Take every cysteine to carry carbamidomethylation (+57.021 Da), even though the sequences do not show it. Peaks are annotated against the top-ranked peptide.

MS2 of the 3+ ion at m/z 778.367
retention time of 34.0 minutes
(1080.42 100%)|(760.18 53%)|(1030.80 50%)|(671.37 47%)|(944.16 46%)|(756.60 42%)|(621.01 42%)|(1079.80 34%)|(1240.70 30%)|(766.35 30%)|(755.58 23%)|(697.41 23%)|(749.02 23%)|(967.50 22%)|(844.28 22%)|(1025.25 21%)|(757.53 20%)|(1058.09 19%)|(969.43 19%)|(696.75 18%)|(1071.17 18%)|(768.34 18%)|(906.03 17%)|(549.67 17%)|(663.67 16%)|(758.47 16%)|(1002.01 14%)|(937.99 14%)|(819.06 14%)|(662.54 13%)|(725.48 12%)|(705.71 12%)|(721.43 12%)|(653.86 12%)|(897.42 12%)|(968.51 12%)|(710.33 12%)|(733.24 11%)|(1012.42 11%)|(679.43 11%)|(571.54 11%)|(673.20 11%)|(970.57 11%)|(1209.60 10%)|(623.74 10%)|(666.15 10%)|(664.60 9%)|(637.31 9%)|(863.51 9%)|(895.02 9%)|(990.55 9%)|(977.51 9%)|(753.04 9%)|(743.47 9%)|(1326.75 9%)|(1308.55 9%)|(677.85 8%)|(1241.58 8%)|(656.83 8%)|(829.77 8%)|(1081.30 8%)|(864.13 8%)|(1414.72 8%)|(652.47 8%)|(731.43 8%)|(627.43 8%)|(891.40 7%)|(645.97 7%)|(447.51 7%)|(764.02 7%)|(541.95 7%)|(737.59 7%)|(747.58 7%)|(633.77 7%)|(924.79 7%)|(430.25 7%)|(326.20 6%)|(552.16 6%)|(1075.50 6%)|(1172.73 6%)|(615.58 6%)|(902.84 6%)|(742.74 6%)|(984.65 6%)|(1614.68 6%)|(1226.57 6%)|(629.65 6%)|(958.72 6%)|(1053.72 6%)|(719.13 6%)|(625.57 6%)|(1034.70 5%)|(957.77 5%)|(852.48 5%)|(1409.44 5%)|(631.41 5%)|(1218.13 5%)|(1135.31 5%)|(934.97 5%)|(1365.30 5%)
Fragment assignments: 697.41 is y5, 705.71 is y19^3, 760.18 is b7, 768.34 is y6, 819.06 is b16^2, 897.42 is y7, 944.16 is y17^2, 1025.25 is y9, 1030.80 is b19^2, 1058.09 is y19^2, 1080.42 is b20^2, 1209.60 is b11, 1308.55 is b12
Ranking:
1. MSLDPDTGKYTVGAEAEM(ox)FVR | secure
PTMs: oxidation on M18
Molecular formula: C100H157N25O35S2
Monoisotopic mass: 2332.0715 Da
Bonds covered: 10 of 20
Source protein: Dihydrolipoamide acetyltransferase component of pyruvate dehydrogenase complex (Tb10.6k15.3080, Q38AK7)
Organism: Trypanosoma brucei
Precursor neutral mass: 2332.079 Da
Residues whose order the peaks leave open: M1-S2, L3-D4, P5-T7, G8-T11, G13-A14, E17-F19

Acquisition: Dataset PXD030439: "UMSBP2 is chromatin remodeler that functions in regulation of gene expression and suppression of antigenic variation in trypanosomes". The origin of the sample is Trypanosoma brucei. Experimental condition: material: cell lysate; treatment: affinity pull-down with TbUMSBP2 bait; extract: high-salt eluate, SDS-PAGE gel band, tryptic digest. Peptides were generated by digestion with trypsin. Tandem mass spectra were obtained on LTQ Orbitrap by means of CID fragmentation. Low-resolution MS/MS; allow 0.5 m/z on fragment masses.